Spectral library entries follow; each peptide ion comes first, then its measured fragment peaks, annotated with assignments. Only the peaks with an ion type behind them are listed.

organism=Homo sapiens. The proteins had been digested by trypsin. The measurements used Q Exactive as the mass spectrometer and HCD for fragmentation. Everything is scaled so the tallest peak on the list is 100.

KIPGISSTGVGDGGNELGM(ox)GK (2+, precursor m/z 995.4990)
129.1021	40	y1-H2O
204.1343	9	y2
268.1651	14	int(IPG)
344.1922	5	y4-CH4SO
351.1690	5	y3
355.1972	11	int(PGIS)
408.1903	18	y4
521.2738	9	y5
814.4031	9	y9-CH4SO
842.9077	55	y19-CH4SO^2+
865.9009	11	y19-H2O^2+
866.4012	12	y19-NH3^2+
874.9070	100	y19^2+
878.4013	24	y9
931.4463	5	y20^2+
940.5414	4	b10
986.4453	22	y11-CH4SO
993.4255	5	y10
1050.4497	28	y11
1112.5886	7	b12
1142.5404	9	y13-CH4SO
1149.5154	5	y12
1206.5394	14	y13
1243.5884	5	y14-CH4SO
1307.5912	8	y14
1330.6232	5	y15-CH4SO
1394.6204	9	y15
1417.6543	9	y16-CH4SO
1481.6515	17	y16
1684.8096	6	y19-CH4SO
1748.8066	9	y19
Probability: 0.99

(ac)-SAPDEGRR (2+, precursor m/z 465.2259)
102.0552	50	a1
112.0869	18	imm. R-NH3
173.0919	86	a2
175.1188	63	y1
183.0763	43	b2-H2O
201.0868	59	b2
259.1454	100	y4^2+
356.6717	52	y6-NH3^2+
365.1849	99	y6^2+
400.7013	28	y7^2+
456.2201	19	p-H2O^2+
500.2572	17	y4-NH3
615.2842	26	y5-NH3
712.3353	41	y6-NH3
729.3621	26	y6
Probability: 0.95

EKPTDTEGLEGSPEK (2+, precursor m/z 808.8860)
129.1020	69	y1-H2O
130.0857	3	y1-NH3
147.1124	8	y1
171.1125	6	int(GL)
199.1074	8	int(PT)
227.1024	3	int(PE)
240.1338	60	b2-H2O
258.1451	5	b2
296.1240	3	int(PTD-H2O)
314.1339	8	int(PTD)
355.1968	6	b3
373.2074	21	y3
415.1812	3	int(PTDT)
460.2393	4	y4
517.2607	13	y5
544.2241	5	int(PTDTE)
553.2618	3	b5-H2O
646.3022	10	y6
671.3102	12	b13^2+
680.3151	70	y13^2+
744.3649	8	y14^2+
759.3807	3	y7
799.8773	28	p-H2O^2+
816.4073	21	y8
945.4495	11	y9
1046.4972	19	y10
1082.4984	2	b10-H2O
1143.5128	2	y11-H2O
1161.5238	23	y11
1226.5503	3	b12-H2O
1244.5552	6	b12
1262.5703	22	y12
1341.6162	9	b13
1359.6246	100	y13
Probability: 0.99

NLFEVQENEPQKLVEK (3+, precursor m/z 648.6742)
101.0710	4	imm. Q
102.0551	4	imm. E
120.0807	29	imm. F
129.1021	12	y1-H2O
130.0861	6	y1-NH3
147.1125	11	y1
200.1390	100	a2
201.1235	6	int(EV-CO)
211.1075	5	b2-NH3
226.1184	5	int(PQ)
228.1340	30	b2
229.1183	3	int(EV)
233.1646	3	int(LF-CO)
249.1230	10	int(FE-CO)
258.1083	4	int(QE)
258.1445	11	y2-H2O
261.1593	3	int(LF)
276.1550	14	y2
277.1179	25	int(FE)
354.2130	8	int(PQK)
375.2017	10	b3
375.2239	8	y3
376.1829	4	int(FEV)
421.2603	3	y7^2+
467.2979	3	int(PQKL)
488.3075	8	y4
504.2441	4	b4
566.3651	6	int(PQKLV)
607.3229	4	y10^2+
616.3998	4	y5
662.3474	7	y11-H2O^2+
662.8417	13	y11-NH3^2+
671.3521	10	y11^2+
695.4066	6	int(PQKLVE)
720.8857	19	y12^2+
841.5115	30	y7
850.4299	3	y14-NH3^2+
858.9412	22	y14^2+
952.5458	3	y8-H2O
970.5545	5	y8
1067.5635	5	y9-NH3
1084.5972	12	y9
1195.6215	4	y10-H2O
1196.6188	6	y10-NH3
1213.6407	13	y10
1324.6696	6	y11-NH3
1341.6971	6	y11
1440.7679	3	y12
Probability: 0.99

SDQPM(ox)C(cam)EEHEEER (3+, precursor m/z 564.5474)
101.0712	57	imm. Q
110.0714	8	imm. H
175.0712	22	a2
175.1188	16	y1
203.0660	35	b2
304.1611	22	y2
331.1241	9	b3
433.2037	13	y3
454.5070	22	y10^3+
470.1917	16	y7-H2O^2+
550.7002	6	y8-NH3^2+
559.2133	26	y8^2+
562.2455	21	y4
600.7316	23	y9-CH4SO^2+
632.7306	28	y9^2+
649.2576	77	y10-CH4SO^2+
672.2523	7	y10-H2O^2+
681.2565	100	y10^2+
699.3039	26	y5
736.2787	9	y11-H2O^2+
736.7752	19	y11-NH3^2+
828.3461	18	y6
957.3895	14	y7
1117.4189	35	y8
1200.4534	8	y9-CH4SO
Probability: 0.99